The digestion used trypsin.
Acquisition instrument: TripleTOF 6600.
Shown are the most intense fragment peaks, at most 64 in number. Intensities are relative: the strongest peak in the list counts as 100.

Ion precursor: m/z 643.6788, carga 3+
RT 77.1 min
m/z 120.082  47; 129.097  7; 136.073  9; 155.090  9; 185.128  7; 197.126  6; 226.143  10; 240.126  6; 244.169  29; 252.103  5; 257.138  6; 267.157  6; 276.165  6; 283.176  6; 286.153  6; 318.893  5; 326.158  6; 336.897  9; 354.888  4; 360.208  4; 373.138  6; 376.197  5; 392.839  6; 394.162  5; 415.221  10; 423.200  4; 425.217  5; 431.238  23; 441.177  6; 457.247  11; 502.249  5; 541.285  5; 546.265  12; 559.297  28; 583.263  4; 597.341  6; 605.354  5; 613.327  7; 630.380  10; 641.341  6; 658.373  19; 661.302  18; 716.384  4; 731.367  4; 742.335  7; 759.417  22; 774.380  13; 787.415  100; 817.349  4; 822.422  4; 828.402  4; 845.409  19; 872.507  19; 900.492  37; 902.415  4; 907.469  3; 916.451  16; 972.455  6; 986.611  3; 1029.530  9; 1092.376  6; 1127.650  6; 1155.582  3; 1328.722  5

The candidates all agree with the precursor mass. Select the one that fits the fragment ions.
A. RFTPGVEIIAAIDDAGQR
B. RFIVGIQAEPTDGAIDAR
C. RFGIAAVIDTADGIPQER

Chosen: A (RFTPGVEIIAAIDDAGQR). The counts of b and y ions that match are 11 for A, 0 for B and 0 for C.

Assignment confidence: 99%
Fragment assignments:
b7	787.415
F immonium	120.082
b8	900.492
b5	559.297
y4	431.238
a7	759.417
y8	845.409
b6	658.373
a8	872.507
y6	661.302
y9	916.451
y7	774.380
y5	546.265
y10	1029.530
internal IA	185.128
b6-NH3	641.341
y2-NH3	286.153
b5-H2O	541.285